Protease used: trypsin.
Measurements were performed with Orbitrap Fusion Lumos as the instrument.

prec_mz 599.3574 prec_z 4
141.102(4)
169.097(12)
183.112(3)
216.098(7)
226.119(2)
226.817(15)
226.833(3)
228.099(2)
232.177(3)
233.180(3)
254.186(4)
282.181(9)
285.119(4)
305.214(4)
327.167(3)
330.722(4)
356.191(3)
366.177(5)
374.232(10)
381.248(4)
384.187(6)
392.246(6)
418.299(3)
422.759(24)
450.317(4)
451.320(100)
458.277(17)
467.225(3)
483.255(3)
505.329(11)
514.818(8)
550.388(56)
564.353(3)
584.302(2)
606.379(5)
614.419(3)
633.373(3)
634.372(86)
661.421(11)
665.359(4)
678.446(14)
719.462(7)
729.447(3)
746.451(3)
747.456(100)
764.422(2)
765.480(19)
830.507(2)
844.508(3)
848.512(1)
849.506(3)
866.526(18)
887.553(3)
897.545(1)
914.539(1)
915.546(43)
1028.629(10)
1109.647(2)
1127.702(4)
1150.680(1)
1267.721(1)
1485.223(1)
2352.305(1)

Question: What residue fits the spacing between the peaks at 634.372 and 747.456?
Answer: Observed difference: 113.084. Matching residue: leucine or isoleucine (L/I). Residue mass: 113.084.

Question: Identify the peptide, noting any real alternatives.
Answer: (tmtpro)-SLELPAIVGTGSVTSQVK(tmtpro) - almost certain

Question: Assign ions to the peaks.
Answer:
451.320 y1+
550.388 y2+
678.446 y3+
765.480 y4+
866.526 y5+
1109.647 y8+
1267.721 y10+
392.246 b1+
505.329 b2+
634.372 b3+
747.456 b4+
844.508 b5+
915.546 b6+
1028.629 b7+
1127.702 b8+
661.421 y3-NH3+
848.512 y5-H2O+
849.506 y5-NH3+
729.447 b4-H2O+
606.379 a3+
719.462 a4+
887.553 a6+
141.102 internal PA-CO
169.097 internal PA
216.098 internal SQ
282.181 internal LPA
381.248 internal PAIV
305.214 whole tag

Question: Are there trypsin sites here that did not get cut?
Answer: No missed sites.

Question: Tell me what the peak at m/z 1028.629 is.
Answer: The peak at m/z 1028.629 is the ion b7+, which here means the first 7 residues (SLELPAI), charge 1+.

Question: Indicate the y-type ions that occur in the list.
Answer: y1, y2, y3, y4, y5, y8 and y10.